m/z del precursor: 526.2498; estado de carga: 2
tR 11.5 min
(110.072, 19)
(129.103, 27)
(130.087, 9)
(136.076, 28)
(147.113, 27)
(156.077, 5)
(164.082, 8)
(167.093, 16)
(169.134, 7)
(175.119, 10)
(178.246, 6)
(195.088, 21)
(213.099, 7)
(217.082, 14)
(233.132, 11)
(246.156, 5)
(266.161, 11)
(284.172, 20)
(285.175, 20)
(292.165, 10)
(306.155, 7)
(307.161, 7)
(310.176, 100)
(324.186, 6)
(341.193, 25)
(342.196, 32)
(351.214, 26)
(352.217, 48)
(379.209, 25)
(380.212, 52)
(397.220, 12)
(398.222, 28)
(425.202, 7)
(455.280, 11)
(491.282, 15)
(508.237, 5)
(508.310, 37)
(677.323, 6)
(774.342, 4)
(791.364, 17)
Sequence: M(ox)INSTNAER [60%]
Identified fragments:
* 175.12 = y1
* 233.13 = a2
* 677.32 = y6
* 774.34 = y7-NH3
* 791.36 = y7

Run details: Sample source (organism): Moorella thermoacetica ATCC 39073. Sample details: strain: ATCC 39073. Proteins were subjected to digestion with trypsin. Note that the data were acquired on Orbitrap Fusion Lumos with HCD fragmentation.